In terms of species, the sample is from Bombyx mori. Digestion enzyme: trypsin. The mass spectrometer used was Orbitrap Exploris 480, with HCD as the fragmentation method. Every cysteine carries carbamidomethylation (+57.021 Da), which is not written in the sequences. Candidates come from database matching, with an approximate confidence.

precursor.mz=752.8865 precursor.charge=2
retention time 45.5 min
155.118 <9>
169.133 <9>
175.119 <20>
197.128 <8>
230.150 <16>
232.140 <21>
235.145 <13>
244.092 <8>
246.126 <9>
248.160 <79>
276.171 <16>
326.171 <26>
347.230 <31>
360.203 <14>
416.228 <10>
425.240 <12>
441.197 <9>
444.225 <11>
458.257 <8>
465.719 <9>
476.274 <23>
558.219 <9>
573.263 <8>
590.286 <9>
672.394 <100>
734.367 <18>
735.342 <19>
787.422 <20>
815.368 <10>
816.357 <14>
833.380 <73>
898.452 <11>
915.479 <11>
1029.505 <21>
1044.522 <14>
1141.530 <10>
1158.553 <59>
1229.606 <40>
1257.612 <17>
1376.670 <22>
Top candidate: KFANEQDPVEVTK
Probability correct: 0.99
Molecular formula: C66H105N17O23
Theoretical neutral mass: 1503.7569 Da
Observed mass: 1503.758 Da
Termini: one end was not made by the enzyme
Ion assignments: y2 at 248.160 | y3 at 347.230 | y4 at 476.274 | y6 at 672.394 | y7 at 787.422 | y8 at 915.479 | y9 at 1044.522 | y11 at 1229.606 | y12 at 1376.670 | b2 at 276.171 | b7 at 833.380 | b8²⁺ at 465.719 | b9 at 1029.505 | b10 at 1158.553 | b11 at 1257.612 | y2-H2O at 230.150 | y4-H2O at 458.257 | y8-NH3 at 898.452 | b4-NH3 at 444.225 | b5-NH3 at 573.263 | b7-H2O at 815.368 | b7-NH3 at 816.357 | b10-NH3 at 1141.530 | int(PV-CO) at 169.133 | int(PV) at 197.128 | int(NE) at 244.092 | int(PVE) at 326.171 | int(PVEV) at 425.240 | int(DPVE) at 441.197